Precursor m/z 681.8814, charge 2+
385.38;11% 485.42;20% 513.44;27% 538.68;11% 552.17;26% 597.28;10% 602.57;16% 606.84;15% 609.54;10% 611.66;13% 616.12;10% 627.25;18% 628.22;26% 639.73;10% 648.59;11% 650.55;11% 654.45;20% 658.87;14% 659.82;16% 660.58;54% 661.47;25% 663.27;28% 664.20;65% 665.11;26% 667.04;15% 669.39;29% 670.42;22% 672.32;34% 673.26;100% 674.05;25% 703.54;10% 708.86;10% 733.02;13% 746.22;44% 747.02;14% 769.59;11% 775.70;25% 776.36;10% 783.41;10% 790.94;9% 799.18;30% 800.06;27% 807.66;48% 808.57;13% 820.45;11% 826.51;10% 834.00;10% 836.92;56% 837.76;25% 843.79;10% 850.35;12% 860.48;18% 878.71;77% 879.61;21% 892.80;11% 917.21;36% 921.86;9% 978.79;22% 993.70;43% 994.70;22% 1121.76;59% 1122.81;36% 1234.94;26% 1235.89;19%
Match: KLQDAFFGAPIR
Assignment confidence: very strong
Not ruled out: none found
Modifications: none
Monoisotopic mass: 1361.7456 Da
Intensity explained: 42%
Bonds covered: 8 of 11
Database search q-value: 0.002
Observed mass: 1361.748 Da
Cleavage: one end was not made by the enzyme
Order not shown by the fragments: G8-A9, P10-R12
Annotation: y3 at 385.38; b4 at 485.42; y5 at 513.44; y6 at 660.58; y6 M+1 at 661.47; precursor-H2O 2+ at 673.26; b6 at 703.54; y7 at 807.66; y7 M+1 at 808.57; y8 at 878.71; y8 M+1 at 879.61; b9 at 978.79; y9 at 993.70; y9 M+1 at 994.70; y10 at 1121.76; y10 M+1 at 1122.81; y11 at 1234.94; y11 M+1 at 1235.89

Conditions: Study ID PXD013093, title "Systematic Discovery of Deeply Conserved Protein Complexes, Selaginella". Organism of origin: Selaginella moellendorffii. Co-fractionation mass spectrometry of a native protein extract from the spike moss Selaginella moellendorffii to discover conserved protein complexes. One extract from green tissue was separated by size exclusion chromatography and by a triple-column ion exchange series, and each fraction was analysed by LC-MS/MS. Digest: trypsin. Run on Orbitrap Fusion Lumos. MS2 resolution: low (0.5 m/z tolerance).